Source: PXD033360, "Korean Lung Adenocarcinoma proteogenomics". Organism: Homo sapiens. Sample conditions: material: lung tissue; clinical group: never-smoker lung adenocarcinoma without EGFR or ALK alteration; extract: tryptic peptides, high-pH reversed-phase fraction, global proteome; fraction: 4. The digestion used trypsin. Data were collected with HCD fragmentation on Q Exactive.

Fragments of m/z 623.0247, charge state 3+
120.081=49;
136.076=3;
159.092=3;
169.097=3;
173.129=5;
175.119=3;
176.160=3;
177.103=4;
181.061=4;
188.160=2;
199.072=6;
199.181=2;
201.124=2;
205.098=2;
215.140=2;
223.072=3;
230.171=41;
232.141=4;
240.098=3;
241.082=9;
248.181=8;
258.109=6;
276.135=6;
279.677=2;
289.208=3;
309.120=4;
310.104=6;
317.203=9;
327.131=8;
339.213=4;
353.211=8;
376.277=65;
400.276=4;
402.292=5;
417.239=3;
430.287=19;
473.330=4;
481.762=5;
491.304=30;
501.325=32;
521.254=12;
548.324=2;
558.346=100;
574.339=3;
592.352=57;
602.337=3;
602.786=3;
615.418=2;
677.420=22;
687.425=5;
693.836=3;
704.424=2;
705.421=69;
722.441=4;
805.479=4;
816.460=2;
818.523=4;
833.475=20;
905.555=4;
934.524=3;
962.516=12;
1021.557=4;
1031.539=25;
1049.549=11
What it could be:
1) [TMT6plex]-SLAGFQESILTDK[TMT6plex]	high, 99%
PTMs: a TMT 6/10/11-plex tag on the N-terminus and a TMT 6/10/11-plex tag on K13
Elemental formula: C78[13C]8H141N17[15N]2O26
Calculated mass: 1866.0504 Da
Mass error: +1.0 ppm
Share of listed intensity explained: 83%
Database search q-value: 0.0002
Species: Homo sapiens
Observed mass: 1866.052 Da
Peak labels:
* 120.081 = immonium F
* 173.129 = int(SI-28)
* 177.103 = int(GF-28)
* 201.124 = int(SI)
* 205.098 = int(GF)
* 215.140 = int(LT)
* 230.171 = cleaved tag
* 240.098 = int(QE-18)
* 258.109 = int(QE)
* 276.135 = int(FQ)
* 289.208 = a1
* 317.203 = b1
* 376.277 = y1
* 402.292 = a2
* 430.287 = b2
* 473.330 = a3
* 491.304 = y2
* 501.325 = b3
* 558.346 = b4
* 574.339 = y3-18
* 592.352 = y3
* 677.420 = a5
* 687.425 = y4-18
* 705.421 = b5
* 805.479 = a6
* 818.523 = y5
* 833.475 = b6
* 905.555 = y6
* 934.524 = a7
* 962.516 = b7
* 1021.557 = a8
* 1031.539 = b8-18
* 1049.549 = b8